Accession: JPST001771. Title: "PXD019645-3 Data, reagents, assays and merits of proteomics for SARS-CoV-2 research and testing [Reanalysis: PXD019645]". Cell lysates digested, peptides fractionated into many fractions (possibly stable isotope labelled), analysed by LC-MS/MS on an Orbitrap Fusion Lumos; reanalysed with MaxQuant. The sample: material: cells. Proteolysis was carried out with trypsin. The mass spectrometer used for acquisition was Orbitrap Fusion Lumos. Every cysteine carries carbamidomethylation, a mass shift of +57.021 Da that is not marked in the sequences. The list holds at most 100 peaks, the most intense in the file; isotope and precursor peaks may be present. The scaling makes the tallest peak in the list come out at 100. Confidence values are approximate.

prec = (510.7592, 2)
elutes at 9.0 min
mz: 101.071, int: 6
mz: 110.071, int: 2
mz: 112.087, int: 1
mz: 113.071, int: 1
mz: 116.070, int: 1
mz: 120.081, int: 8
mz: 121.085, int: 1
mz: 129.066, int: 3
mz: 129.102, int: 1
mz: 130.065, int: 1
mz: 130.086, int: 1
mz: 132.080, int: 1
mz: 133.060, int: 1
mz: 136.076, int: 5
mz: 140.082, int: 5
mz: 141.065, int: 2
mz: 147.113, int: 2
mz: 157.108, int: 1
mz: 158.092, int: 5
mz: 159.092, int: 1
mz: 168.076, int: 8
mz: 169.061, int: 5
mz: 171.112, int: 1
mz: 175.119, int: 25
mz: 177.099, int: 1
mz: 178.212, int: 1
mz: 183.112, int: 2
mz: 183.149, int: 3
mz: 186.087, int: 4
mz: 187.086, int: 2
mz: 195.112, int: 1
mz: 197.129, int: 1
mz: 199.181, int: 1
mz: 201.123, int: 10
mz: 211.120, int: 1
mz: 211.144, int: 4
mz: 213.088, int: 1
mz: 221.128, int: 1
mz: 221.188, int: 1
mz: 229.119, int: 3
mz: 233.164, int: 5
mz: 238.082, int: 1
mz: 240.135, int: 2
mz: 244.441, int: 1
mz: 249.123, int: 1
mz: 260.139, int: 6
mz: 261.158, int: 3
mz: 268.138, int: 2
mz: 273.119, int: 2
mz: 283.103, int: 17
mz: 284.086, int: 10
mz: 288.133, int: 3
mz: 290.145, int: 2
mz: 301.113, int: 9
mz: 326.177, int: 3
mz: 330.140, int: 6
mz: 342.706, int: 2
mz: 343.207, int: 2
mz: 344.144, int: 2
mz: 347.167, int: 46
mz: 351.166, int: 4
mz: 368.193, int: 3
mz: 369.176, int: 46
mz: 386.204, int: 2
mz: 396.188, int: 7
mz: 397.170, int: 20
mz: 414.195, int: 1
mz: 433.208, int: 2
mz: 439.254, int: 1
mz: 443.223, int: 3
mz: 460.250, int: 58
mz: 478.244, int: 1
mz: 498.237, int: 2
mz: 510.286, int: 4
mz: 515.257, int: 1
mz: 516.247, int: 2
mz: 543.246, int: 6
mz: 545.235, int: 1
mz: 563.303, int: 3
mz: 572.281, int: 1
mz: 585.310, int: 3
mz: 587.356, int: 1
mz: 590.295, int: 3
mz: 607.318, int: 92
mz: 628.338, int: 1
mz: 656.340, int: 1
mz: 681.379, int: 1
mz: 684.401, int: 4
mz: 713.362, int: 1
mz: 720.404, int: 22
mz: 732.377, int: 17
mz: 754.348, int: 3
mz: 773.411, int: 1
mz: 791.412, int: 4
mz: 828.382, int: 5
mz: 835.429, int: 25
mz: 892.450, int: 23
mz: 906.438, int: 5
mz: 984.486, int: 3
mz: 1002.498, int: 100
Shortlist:
1. QGDIFLGDR (prob. 99%)
PTMs: none | Molecular formula: C44H69N13O15 | Calculated monoisotopic mass: 1019.5036 Da
Peak annotations:
ion	m/z
y(1)	175.119
y(2)	290.145
y(3)	347.167
y(4)	460.250
y(5)	607.318
y(6)	720.404
y(7)	835.429
y(8)	892.450
b(2)	186.087
b(3)	301.113
b(4)	414.195
y(1)-H2O	157.108
y(3)-NH3	330.140
y(4)-NH3	443.223
y(5)-NH3	590.295
b(2)-H2O	168.076
b(2)-NH3	169.061
b(3)-H2O	283.103
b(3)-NH3	284.086
b(4)-H2O	396.188
b(4)-NH3	397.170
b(6)-H2O	656.340
b(7)-H2O	713.362
b(8)-H2O	828.382
a(1)	101.071
a(2)	158.092
a(3)	273.119
a(4)	386.204
int LG	171.112
int DI-CO	201.123
int DI	229.119
int IF-CO	233.164
int IF	261.158
int GDIF	433.208
Imm-R-NH3	112.087
Imm-F	120.081
Imm-F 13C	121.085